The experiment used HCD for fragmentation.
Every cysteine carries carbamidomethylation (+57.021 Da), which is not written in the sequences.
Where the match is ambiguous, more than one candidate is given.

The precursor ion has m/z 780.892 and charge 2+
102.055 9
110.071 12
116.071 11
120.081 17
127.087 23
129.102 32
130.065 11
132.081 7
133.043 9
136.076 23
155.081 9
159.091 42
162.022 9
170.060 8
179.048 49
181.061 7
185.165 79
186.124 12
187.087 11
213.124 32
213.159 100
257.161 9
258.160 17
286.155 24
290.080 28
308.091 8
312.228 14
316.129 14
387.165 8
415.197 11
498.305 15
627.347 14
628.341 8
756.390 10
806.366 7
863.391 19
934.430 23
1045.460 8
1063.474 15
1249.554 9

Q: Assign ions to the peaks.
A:
* 213.159 = b2
* 185.165 = a2
* 179.048 = y1
* 159.091 = imm(W)
* 290.080 = y2-H2O
* 286.155 = int VW
* 934.430 = y9
* 863.391 = y8
* 258.160 = int VW-CO
* 498.305 = b4
* 1063.474 = y10
* 627.347 = b5
* 312.228 = b3
* 316.129 = int WE
* 186.124 = int GK
* 415.197 = int VWE
* 1249.554 = y11
* 133.043 = imm(C(cam))
* 102.055 = imm(E)
* 257.161 = int AGK
* 308.091 = y2
* 1045.460 = y10-H2O
* 387.165 = int WEA
* 806.366 = y7

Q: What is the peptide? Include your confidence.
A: LVVWEAGKAGLEEC
Assignment confidence: near certain
Other candidates: none close

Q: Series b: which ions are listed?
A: b2, b3, b4 and b5.

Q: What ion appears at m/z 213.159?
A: The peak at m/z 213.159 is b2: the first 2 residues (LV), charge 1+.

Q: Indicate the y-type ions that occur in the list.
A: y1, y2, y7, y8, y9, y10 and y11.

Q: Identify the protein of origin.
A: Interleukin-3 receptor subunit alpha (IL3RA, P26951), residues 354 to 367.